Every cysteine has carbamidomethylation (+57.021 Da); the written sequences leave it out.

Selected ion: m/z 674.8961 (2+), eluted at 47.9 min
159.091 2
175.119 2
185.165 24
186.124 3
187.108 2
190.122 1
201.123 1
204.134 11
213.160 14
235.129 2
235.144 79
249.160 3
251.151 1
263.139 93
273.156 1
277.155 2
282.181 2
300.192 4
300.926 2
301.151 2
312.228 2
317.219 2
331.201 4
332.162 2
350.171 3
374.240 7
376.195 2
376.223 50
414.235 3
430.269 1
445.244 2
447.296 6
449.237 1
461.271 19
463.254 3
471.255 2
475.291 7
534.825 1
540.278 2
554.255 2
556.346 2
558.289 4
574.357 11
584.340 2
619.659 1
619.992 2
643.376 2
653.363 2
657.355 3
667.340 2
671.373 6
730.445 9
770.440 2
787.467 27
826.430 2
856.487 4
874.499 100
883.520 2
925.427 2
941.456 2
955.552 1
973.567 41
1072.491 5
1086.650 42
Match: YVLVSGGVISGIGK (secure, 99%)
Modified residues: none
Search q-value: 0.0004
Measured neutral mass: 1347.778 Da
Stretches of unproven order: Y1-V2, G7-V8, G13-K14
Peak labels: y2 204.134 | y3 317.219 | y4 374.240 | y5 461.271 | y6 574.357 | y8 730.445 | y9 787.467 | y10 874.499 | y11 973.567 | y12 1086.650 | b2 263.139 | b3 376.223 | b4 475.291 | y2-H2O 186.124 | y2-NH3 187.108 | y3-NH3 300.192 | y6-H2O 556.346 | y9-NH3 770.440 | y10-H2O 856.487 | y11-H2O 955.552 | y12-H2O²⁺ 534.825 | a2 235.144 | a4 447.296 | int. VL-CO 185.165 | int. IS 201.123 | int. VL 213.160 | int. VSGG 301.151 | int. VLV 312.228

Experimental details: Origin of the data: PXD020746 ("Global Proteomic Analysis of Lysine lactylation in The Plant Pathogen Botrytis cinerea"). Mycelia grown in YEPD, lysed in urea buffer, TCA/acetone precipitated, trypsin digested, high-pH reverse-phase fractionated, anti-lactyllysine immunoaffinity enriched; nanoLC C18 reversed-phase, Q Exactive Orbitrap data-dependent MS/MS. Sample details: organism: Botrytis cinerea; strain: B05.10; material: mycelium; genotype: wild type; medium: YEPD; extract: anti-lactyllysine enriched tryptic peptides. The digest was prepared with trypsin. Instrument: Q Exactive HF, HCD.